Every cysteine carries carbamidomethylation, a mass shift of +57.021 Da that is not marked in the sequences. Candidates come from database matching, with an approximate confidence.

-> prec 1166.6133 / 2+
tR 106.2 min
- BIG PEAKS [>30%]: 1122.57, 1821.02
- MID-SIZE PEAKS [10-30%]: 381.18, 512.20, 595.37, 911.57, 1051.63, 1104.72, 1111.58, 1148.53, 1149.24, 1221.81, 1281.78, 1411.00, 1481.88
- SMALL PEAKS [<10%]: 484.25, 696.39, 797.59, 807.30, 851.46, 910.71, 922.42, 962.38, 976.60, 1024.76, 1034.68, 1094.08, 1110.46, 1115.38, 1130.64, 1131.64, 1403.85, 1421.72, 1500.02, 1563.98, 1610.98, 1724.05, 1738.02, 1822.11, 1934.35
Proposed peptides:
- HFNIPIEAEGLSINTTPEAIR(+10) | firm, 99%
Formula: C97[13C]6H164N24[15N]4O33
Calculated monoisotopic mass: 2331.2098 Da
Bonds covered: 12 of 20
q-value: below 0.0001
Neutral mass: 2331.212 Da
Stretches of unproven order: H1-N3, G10-L11, S12-I13, P17-R21
Interpreted peaks: 595.37 y(5), 696.39 y(6) +T, 797.59 y(7) +T, 911.57 y(8) +N, 1111.58 y(10) +SI, 1281.78 y(12) +GL, 1411.00 y(13) +E, 1481.88 y(14) +A, 1610.98 y(15) +E, 1724.05 y(16) +I, 1821.02 y(17) +P, 1934.35 y(18) +I, 512.20 b(4), 851.46 b(7) +PIE, 922.42 b(8) +A, 1051.63 b(9) +E, 1221.81 b(11) +GL, 1421.72 b(13) +SI, 1738.02 b(16) +NTT, 381.18 b(3)-H2O, 1034.68 b(9)-NH3, 1403.85 b(13)-H2O, 484.25 a(4), 1822.11 y(17) isotope

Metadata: The origin of the sample is Staphylococcus aureus subsp. aureus str. Newman. The protein sample was treated with trypsin for digestion. Fragmented using CID. Low-resolution MS/MS; allow 0.5 m/z on fragment masses.